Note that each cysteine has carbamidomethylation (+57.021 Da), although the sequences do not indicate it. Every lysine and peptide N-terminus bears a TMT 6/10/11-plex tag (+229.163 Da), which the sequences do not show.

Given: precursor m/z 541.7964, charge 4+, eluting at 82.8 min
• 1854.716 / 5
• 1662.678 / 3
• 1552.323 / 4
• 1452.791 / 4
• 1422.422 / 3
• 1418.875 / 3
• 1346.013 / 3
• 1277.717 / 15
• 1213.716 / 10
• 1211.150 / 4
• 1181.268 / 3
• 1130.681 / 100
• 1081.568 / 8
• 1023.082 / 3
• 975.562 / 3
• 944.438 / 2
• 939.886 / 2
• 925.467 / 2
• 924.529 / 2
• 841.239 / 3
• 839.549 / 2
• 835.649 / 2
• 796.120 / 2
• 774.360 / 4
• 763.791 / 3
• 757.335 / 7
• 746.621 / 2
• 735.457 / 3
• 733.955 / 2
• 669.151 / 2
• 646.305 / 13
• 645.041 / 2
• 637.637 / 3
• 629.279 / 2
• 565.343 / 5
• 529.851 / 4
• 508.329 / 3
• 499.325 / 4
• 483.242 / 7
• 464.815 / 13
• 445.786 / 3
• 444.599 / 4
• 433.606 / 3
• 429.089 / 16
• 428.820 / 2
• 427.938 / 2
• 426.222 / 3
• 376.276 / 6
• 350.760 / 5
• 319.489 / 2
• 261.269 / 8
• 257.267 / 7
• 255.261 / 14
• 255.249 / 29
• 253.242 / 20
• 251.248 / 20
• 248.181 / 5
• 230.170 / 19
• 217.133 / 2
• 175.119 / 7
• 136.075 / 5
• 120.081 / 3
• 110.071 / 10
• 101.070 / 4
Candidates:
1) IKLDSDM[Oxidation]LQYGGHGR - 0.99
Monoisotopic mass: 2163.1512 Da; Explained intensity: 49%; Cleavages seen: 10 of 14; Precursor neutral mass: 2163.156 Da; Stretches of unproven order: I1-K2, L3-D4, G12-G14
Assigned peaks:
101.070 imm Q
110.071 imm H
136.075 imm Y
175.119 y1
230.170 whole tag
350.760 b2++
426.222 y4
464.815 b4++
483.242 y5
499.325 b5-H2O++
508.329 b5++
629.279 y6-NH3
646.305 y6
757.335 y7-NH3
774.360 y7
1130.681 b6
1213.716 b7-CH4SO
1277.717 b7

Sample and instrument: Taxon: Cyprinodon variegatus. Recorded for this sample: run type: fraction series; material: liver; sex: male; TMT mix: 5 ethinyl estradiol 100 ng/L pools and 5 solvent control (DMSO) pools; time: 7 days exposure. The proteins were cleaved with trypsin. The measurements were made on LTQ Orbitrap Elite.